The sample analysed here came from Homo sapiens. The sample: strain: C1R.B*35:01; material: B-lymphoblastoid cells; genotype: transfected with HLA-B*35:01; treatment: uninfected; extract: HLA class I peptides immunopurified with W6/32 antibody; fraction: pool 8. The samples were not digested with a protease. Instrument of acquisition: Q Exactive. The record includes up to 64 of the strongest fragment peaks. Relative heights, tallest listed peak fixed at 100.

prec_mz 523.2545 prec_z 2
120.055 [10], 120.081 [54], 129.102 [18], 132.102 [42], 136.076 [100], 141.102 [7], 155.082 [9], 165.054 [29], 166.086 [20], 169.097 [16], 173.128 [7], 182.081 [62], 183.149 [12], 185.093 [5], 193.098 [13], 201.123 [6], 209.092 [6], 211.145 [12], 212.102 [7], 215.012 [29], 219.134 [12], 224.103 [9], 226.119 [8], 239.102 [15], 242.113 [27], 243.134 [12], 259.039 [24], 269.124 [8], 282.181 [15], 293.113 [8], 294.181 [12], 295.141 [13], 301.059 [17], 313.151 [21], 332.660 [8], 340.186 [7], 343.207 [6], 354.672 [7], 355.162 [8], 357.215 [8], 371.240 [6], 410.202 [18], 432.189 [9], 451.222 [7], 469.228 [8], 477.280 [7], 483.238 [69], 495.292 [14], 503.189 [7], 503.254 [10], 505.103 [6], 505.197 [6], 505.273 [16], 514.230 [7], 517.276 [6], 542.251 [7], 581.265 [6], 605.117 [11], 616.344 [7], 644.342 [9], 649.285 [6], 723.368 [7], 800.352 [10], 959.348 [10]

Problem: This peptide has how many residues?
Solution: It contains 9 residues.

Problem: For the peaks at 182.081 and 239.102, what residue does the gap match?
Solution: The two peaks differ by 57.021; this matches glycine (G), residue mass 57.021.

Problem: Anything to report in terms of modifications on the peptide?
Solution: Modifications to report: none.

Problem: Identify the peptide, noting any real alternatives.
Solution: LPNGYVYGY
Confidence: almost certain, 98%

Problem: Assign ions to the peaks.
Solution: 136.08 imm Y, 182.08 y1, 239.10 y2, 211.15 b2, 183.15 a2, 432.19 int(PNGY), 644.34 b6, 269.12 int(PNG), 616.34 a6

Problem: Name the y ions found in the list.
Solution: y1 and y2.

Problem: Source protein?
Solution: E3 ubiquitin-protein transferase MAEA (MAEA, Q7L5Y9), residues 356 to 364.

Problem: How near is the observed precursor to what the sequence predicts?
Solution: The deviation from the calculated m/z of 523.2531 is +2.7 ppm.

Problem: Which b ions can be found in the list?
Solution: b2 and b6.